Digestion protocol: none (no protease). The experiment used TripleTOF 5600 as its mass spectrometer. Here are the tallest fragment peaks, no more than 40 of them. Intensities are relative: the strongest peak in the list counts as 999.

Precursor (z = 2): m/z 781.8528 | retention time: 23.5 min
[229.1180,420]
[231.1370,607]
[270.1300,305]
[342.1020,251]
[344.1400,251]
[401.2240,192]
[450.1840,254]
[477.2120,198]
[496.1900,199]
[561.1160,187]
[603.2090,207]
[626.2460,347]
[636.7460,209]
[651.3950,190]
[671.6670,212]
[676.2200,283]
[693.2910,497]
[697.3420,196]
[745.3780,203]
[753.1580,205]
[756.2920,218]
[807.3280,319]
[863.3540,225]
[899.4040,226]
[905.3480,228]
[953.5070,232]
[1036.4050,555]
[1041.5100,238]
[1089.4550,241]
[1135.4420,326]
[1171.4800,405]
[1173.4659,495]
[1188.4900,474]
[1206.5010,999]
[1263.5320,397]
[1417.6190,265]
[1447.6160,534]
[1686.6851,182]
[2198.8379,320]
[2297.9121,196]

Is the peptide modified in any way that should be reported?
No reportable modification.

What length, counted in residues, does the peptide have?
Residues: 15.

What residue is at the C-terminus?
It is proline (P).

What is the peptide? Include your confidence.
#1 DLDQDGYNDVAIGAP | 0.99

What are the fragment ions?
229.12 → b2
344.14 → b3
807.33 → b7
1036.41 → b9
1135.44 → b10
1206.50 → b11
1447.62 → b14
626.25 → b6-H2O
1188.49 → b11-H2O